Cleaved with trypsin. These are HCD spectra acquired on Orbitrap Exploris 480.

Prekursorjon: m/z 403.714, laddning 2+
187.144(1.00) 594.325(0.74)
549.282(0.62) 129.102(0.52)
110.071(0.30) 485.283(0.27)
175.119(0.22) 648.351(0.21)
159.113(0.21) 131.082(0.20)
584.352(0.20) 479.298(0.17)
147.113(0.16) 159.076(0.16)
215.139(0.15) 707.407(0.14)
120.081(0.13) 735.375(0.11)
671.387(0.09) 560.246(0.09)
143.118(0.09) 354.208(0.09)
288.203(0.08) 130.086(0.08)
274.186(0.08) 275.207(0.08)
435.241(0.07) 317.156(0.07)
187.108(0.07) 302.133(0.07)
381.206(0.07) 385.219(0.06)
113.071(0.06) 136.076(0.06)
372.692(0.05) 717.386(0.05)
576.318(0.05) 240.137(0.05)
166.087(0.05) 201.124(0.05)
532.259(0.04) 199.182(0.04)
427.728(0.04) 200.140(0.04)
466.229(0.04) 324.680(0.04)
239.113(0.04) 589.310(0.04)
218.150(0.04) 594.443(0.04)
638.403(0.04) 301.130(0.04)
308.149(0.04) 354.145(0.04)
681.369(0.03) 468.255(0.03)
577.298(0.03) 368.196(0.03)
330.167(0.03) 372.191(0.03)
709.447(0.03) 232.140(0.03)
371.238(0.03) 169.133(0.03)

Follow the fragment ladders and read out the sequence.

From precursor m/z 403.714 and charge 2+, the neutral mass comes to 805.413 Da.

y ladder, read from the C-terminal end, beginning with water plus a proton (19.018):
y1 175.119: +156.101 = R
y2 288.203: +113.084 = L/I
y3 435.241: +147.038 = M(+15.99)
y4 549.282: +114.041 = N
y5 648.351: +99.069 = V
y6 735.375: +87.024 = S
The gap from the last y ion to the whole peptide (MH+) is 71.05, which corresponds to A

b series, N-terminal residue first, counted from a proton (1.007):
b2 159.076: +158.069 = possibly A + S, or G + T (order not shown)
b4 372.191: +213.115 = possibly G + R, or N + V (order not shown)
Remaining mass between the last b ion and MH+ - H2O: 416.22 = residues left unassigned

ASVNM[Oxidation]LR is the matched peptide, and its calculated mass is 805.412 Da. Note that the steps do not separate L from I.

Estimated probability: 99%
Assignments:
| m/z | ion |
|---|---|
| 131.082 | a2 |
| 159.076 | b2 |
| 175.119 | y1 |
| 240.137 | b3-H2O |
| 288.203 | y2 |
| 324.680 | y5 2+ |
| 368.196 | y6 2+ |
| 371.238 | y3-CH4SO |
| 372.191 | b4 |
| 435.241 | y3 |
| 485.283 | y4-CH4SO |
| 532.259 | y4-NH3 |
| 549.282 | y4 |
| 584.352 | y5-CH4SO |
| 648.351 | y5 |
| 671.387 | y6-CH4SO |
| 735.375 | y6 |